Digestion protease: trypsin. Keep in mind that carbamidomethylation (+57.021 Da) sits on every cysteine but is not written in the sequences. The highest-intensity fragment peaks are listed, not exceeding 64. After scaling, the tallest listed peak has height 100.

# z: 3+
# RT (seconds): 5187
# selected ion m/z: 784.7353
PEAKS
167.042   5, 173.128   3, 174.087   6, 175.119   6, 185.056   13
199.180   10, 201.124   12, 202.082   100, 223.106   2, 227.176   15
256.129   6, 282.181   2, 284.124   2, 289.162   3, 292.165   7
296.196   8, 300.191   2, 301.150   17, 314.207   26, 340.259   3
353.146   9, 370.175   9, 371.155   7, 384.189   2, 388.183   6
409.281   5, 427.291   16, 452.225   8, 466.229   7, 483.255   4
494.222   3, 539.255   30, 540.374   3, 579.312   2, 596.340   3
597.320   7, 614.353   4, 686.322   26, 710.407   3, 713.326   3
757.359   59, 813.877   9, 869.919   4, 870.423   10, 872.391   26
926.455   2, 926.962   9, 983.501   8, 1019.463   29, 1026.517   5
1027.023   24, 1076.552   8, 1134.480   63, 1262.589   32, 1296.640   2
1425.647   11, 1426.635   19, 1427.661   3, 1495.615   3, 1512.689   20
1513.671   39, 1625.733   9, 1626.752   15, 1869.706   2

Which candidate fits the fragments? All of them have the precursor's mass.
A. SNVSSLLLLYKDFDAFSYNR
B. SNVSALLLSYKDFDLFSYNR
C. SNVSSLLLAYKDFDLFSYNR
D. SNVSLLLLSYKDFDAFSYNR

D, peptide SNVSLLLLSYKDFDAFSYNR. Series b and y, matched ions: 16 for A, 9 for B, 9 for C and 21 for D.

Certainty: high
Peak labels:
173.128: internal SL-CO
174.087: a2
175.119: y1
185.056: b2-NH3
199.180: internal LL-CO
201.124: internal SL
202.082: b2
227.176: internal LL
282.181: internal VSL-H2O
284.124: b3-NH3
289.162: y2
292.165: internal YK
296.196: internal SLL-H2O
300.191: internal VSL
301.150: b3
314.207: internal SLL
340.259: internal LLL
370.175: b4-H2O
371.155: b4-NH3
388.183: b4
427.291: internal SLLL
452.225: y3
483.255: b5-H2O
494.222: internal SYKD
539.255: y4
596.340: b6-H2O
597.320: b6-NH3
614.353: b6
686.322: y5
710.407: b7-NH3
713.326: y11++
757.359: y6
869.919: y14++
872.391: y7
926.455: y15++
1019.463: y8
1026.517: y17++
1134.480: y9
1262.589: y10
1425.647: y11
1512.689: y12
1625.733: y13